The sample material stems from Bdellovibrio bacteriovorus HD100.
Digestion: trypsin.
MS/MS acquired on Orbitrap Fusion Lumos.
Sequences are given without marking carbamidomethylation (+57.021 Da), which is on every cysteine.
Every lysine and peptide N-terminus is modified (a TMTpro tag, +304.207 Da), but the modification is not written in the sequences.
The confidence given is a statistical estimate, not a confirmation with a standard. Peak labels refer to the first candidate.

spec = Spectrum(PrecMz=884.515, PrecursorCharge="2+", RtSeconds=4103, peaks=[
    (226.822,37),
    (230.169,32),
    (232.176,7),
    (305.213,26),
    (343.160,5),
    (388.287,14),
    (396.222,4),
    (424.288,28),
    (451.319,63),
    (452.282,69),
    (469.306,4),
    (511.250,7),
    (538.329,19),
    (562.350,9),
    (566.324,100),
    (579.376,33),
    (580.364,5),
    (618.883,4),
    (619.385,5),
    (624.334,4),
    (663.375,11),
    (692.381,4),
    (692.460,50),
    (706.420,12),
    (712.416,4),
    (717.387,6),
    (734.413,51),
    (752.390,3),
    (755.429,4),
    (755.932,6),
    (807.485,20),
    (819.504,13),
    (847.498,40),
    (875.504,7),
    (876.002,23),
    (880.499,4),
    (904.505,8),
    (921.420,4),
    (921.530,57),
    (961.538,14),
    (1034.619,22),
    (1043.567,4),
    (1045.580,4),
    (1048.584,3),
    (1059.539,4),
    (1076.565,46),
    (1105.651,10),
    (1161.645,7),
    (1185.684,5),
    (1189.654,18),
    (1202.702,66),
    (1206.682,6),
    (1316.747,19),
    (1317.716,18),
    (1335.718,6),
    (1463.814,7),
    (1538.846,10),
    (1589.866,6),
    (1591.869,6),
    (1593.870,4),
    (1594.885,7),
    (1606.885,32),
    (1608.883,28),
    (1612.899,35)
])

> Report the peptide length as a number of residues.
10 residues long.

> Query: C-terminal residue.
Lysine (K).

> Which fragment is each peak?
m/z 451.319: y1 +K
m/z 579.376: y2 +Q
m/z 692.460: y3 +L
m/z 807.485: y4 +D
m/z 921.530: y5 +N
m/z 1034.619: y6 +I
m/z 1105.651: y7 +A
m/z 1202.702: y8 +P
m/z 1316.747: y9 +N
m/z 452.282: b1 +F
m/z 566.324: b2 +N
m/z 663.375: b3 +P
m/z 734.413: b4 +A
m/z 847.498: b5 +I
m/z 961.538: b6 +N
m/z 1076.565: b7 +D
m/z 1189.654: b8 +L
m/z 1317.716: b9 +Q
m/z 562.350: y2-NH3
m/z 904.505: y5-NH3
m/z 1185.684: y8-NH3
m/z 717.387: b4-NH3
m/z 1059.539: b7-NH3
m/z 424.288: a1
m/z 538.329: a2
m/z 706.420: a4
m/z 819.504: a5
m/z 875.504: precursor-H2O 2+
m/z 876.002: precursor-NH3 2+
m/z 343.160: int IND
m/z 396.222: int NPAI
m/z 511.250: int PAIND
m/z 624.334: int PAINDL
m/z 305.213: tag ion

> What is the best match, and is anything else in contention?
* FNPAINDLQK [0.99]

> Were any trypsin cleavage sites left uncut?
No missed cleavages.

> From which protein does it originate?
Oxidoreductase family protein (Bd1496, Q6MMX6), residues 125 to 134.